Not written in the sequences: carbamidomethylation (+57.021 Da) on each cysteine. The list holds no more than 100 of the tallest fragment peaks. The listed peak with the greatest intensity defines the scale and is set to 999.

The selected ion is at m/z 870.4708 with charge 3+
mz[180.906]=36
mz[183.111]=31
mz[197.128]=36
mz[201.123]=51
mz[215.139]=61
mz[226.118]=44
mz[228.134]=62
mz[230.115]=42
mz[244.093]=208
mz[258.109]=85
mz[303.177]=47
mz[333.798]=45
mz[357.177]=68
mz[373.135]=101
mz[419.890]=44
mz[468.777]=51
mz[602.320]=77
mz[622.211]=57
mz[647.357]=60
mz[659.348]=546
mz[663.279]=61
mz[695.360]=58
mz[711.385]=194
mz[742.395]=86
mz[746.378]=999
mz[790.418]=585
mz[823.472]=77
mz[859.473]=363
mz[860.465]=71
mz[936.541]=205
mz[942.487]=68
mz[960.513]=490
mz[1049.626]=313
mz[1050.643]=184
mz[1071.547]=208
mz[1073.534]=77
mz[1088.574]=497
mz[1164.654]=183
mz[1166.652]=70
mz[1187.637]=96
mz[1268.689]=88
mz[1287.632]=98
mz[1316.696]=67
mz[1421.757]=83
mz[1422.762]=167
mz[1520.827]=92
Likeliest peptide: KPLQIENIIDQEVQTLSGGELQR picked at isotope +1 [90%]
Modified residues: none
Chemical formula: C112H190N32O39
Calculated monoisotopic mass: 2607.3868 Da
Explained intensity: 77%
Organism: Homo sapiens
Measured neutral mass: 2608.391 Da (M+1 peak)
Matched peaks: y(2) (303.177), y(5) (602.320), y(6) (659.348), y(7) (746.378), y(8) (859.473), y(9) (960.513), y(10) (1088.574), y(11) (1187.637), y(12) (1316.696), y(19)++ (1071.547), b(7) (823.472), b(8) (936.541), b(8)++ (468.777), b(9) (1049.626), b(10) (1164.654), b(12) (1421.757), b(12)++ (711.385), b(13) (1520.827), y(9)-H2O (942.487), internal-LS-H2O (183.111), internal-TL-H2O (197.128), internal-LS (201.123), internal-TL (215.139), internal-NI (228.134), internal-QT (230.115), internal-EN (244.093), internal-QE (258.109), internal-IEN (357.177), internal-DQE (373.135), b(12) iso1 (1422.762)

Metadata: Sample species: Homo sapiens. Fragmentation was carried out by HCD.